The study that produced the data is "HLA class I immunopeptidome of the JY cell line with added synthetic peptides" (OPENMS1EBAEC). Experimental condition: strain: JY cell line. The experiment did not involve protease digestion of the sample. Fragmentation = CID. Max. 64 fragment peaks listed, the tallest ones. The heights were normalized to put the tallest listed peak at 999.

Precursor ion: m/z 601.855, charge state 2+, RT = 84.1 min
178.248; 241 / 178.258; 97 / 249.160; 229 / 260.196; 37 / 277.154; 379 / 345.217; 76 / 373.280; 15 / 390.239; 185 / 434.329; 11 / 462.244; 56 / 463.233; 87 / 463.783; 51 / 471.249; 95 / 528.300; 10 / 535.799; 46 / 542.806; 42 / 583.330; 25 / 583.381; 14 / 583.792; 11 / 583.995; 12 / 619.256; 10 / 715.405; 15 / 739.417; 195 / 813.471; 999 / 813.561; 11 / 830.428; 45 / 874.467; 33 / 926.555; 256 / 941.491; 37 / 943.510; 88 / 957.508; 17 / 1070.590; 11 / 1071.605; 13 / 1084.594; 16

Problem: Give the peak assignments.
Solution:
  260.196 y2 +KL
  373.280 y3 +L
  813.471 y7
  926.555 y8 +I
  463.783 y8(2+)
  277.154 b2 +YL
  390.239 b3 +I
  715.405 b6 +PDI
  830.428 b7 +D
  943.510 b8 +L
  1071.605 b9 +K
  583.381 y5-H2O
  249.160 a2

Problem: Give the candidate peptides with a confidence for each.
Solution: YLIPDIDLKL
Match confidence: 0.99
Other candidates: none found

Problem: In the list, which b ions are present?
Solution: b2, b3, b6, b7, b8 and b9.

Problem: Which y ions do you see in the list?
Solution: y2, y3, y7 and y8.

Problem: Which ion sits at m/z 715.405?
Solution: m/z 715.405 represents b6, namely the first 6 residues (YLIPDI), charge 1+.

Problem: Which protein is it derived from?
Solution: SWI/SNF complex subunit SMARCC1 (SMARCC1, Q92922), residues 171 to 180.